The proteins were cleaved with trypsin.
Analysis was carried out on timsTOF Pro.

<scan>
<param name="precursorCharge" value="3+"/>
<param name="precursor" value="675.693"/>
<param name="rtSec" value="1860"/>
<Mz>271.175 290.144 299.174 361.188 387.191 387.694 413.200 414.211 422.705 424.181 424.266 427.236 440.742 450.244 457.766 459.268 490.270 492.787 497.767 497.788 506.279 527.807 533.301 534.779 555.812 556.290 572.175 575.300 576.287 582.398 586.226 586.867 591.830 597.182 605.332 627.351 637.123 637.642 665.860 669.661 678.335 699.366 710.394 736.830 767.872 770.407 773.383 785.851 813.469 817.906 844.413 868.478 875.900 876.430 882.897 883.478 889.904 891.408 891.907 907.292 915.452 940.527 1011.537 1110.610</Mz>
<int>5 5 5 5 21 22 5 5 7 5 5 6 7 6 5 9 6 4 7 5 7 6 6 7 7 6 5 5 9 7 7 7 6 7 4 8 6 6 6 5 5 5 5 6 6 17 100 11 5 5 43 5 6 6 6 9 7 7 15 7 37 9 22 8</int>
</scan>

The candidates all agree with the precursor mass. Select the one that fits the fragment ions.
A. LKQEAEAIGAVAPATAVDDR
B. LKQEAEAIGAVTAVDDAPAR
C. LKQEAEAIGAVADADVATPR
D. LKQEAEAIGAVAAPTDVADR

Answer: D

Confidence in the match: secure, 99%
Fragment assignments:
y2 290.14
y3 361.19
y7++ 387.19
internal PTDV 413.20
y8++ 422.71
b10-NH3++ 497.77
b10++ 506.28
y11-NH3++ 534.78
b11++ 555.81
b6 699.37
b7 770.41
y7 773.38
y8 844.41
b18++ 868.48
b8 883.48
y9 915.45
b9 940.53
b10 1011.54
b11 1110.61